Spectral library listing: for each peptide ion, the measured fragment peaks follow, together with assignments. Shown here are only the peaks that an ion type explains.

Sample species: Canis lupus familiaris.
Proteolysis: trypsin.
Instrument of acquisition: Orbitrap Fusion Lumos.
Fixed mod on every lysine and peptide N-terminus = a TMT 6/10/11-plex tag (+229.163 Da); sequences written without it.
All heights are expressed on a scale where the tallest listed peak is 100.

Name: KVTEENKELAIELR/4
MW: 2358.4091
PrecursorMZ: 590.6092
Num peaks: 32
158.093 2 y1-NH3
175.119 8 y1
230.170 9 cleaved tag
271.177 2 y2-NH3
288.203 21 y2
294.218 2 b1++
343.752 2 b2++
394.277 2 b3++
417.246 1 y3
530.330 1 y4
658.503 3 a2
714.451 4 y6
823.488 2 b8++
843.493 3 y7
916.590 4 b4
1045.631 3 b5
1180.214 100 prec++
1314.798 2 y9
1443.839 3 y10
1516.934 3 b7
1572.881 1 y11
1617.980 3 a8
1645.975 11 b8
1673.930 5 y12
1731.064 2 a9
1759.061 11 b9
1772.998 4 y13
1802.093 5 a10
1830.098 23 b10
1915.184 2 a11
1943.182 8 b11
2072.222 17 b12
Conf.: 99%

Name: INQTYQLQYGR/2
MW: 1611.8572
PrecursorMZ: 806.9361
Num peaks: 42
101.071 6 Imm-Q
136.076 23 Imm-Y
158.093 8 y1-NH3
175.119 21 y1
215.114 9 y2-NH3
230.171 100 cleaved tag
232.140 7 y2
242.150 6 internal QL
243.109 7 internal NQ
264.134 4 internal YQ-CO
292.130 9 internal YQ
315.260 37 a1
343.255 28 b1
378.178 13 y3-NH3
393.175 4 internal QTY
395.204 15 y3
457.298 18 b2
506.233 4 y4-NH3
523.264 9 y4
557.362 10 a3
585.357 25 b3
636.348 10 y5
658.410 6 a4
668.395 7 b4-H2O
686.404 37 b4
747.380 4 y6-NH3
764.408 7 y6
797.934 5 prec-H2O++
798.427 19 prec-NH3++
821.474 7 a5
849.469 28 b5
927.469 18 y7
949.531 10 a6
977.527 49 b6
1028.517 16 y8
1090.610 17 b7
1139.541 6 y9-NH3
1156.577 9 y9
1201.646 4 b8-NH3
1218.668 12 b8
1253.593 9 y10-NH3
1270.618 59 y10
Conf.: 99%